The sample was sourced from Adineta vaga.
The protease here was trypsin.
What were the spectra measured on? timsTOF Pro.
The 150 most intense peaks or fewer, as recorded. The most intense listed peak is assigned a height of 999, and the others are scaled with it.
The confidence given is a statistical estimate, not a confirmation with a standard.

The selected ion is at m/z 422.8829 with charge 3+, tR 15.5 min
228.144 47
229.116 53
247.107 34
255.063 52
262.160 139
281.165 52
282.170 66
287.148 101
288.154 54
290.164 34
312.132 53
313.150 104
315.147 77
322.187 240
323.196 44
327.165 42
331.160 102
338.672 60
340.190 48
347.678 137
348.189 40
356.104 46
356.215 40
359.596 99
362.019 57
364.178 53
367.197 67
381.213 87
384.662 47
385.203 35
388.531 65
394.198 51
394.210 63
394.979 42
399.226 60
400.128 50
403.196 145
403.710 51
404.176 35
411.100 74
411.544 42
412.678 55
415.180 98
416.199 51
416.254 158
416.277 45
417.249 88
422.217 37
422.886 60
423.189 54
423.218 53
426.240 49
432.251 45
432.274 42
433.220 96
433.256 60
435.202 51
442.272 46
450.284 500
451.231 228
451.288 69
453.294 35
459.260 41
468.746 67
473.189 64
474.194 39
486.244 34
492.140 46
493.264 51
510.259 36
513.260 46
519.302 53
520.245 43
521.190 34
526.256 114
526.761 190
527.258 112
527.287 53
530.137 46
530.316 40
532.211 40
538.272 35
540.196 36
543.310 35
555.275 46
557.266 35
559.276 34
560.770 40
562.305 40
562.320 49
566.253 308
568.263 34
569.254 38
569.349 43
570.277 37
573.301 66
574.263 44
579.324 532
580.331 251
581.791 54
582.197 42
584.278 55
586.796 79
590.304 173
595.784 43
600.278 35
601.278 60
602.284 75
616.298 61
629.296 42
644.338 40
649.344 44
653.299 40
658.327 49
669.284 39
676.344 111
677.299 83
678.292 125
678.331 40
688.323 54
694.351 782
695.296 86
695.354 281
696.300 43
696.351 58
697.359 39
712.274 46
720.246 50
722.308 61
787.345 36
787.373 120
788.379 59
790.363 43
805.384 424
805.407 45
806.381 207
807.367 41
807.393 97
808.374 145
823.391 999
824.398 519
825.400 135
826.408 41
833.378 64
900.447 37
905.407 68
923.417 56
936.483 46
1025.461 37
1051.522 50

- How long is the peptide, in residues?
  10 residues.

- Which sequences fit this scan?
  * SKDIEDEFRK (confidence 0.99)

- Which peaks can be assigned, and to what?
  450.28 y(3), 579.32 y(4), 290.16 y(4)(2+), 694.35 y(5), 347.68 y(5)(2+), 823.39 y(6), 936.48 y(7), 468.75 y(7)(2+), 1051.52 y(8), 526.26 y(8)(2+), 590.30 y(9)(2+), 331.16 b(3), 287.15 b(5)(2+), 688.32 b(6), 560.77 b(9)(2+), 432.27 y(3)-H2O, 433.26 y(3)-NH3, 562.31 y(4)-NH3, 281.17 y(4)-H2O(2+), 676.34 y(5)-H2O, 338.67 y(5)-H2O(2+), 805.38 y(6)-H2O, 403.20 y(6)-H2O(2+), 581.79 y(9)-NH3(2+), 313.15 b(3)-H2O, 426.24 b(4)-H2O, 555.28 b(5)-H2O, 422.89 precursor(3+), 229.12 internal-DI, 433.22 internal-EFR, 473.19 internal-DIED, 521.19 internal-EDEF, 423.22 precursor(3+) M+1, 451.29 y(3) M+1, 474.19 internal-DIED M+1, 580.33 y(4) M+1, 695.35 y(5) M+1, 806.38 y(6)-H2O M+1, 824.40 y(6) M+1, 825.40 y(6) M+2, 826.41 y(6) M+3

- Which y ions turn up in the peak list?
  y3, y4, y5, y6, y7, y8 and y9.

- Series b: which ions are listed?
  b3, b5, b6 and b9.

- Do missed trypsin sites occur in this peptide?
  2 left uncut: after K2 and R9.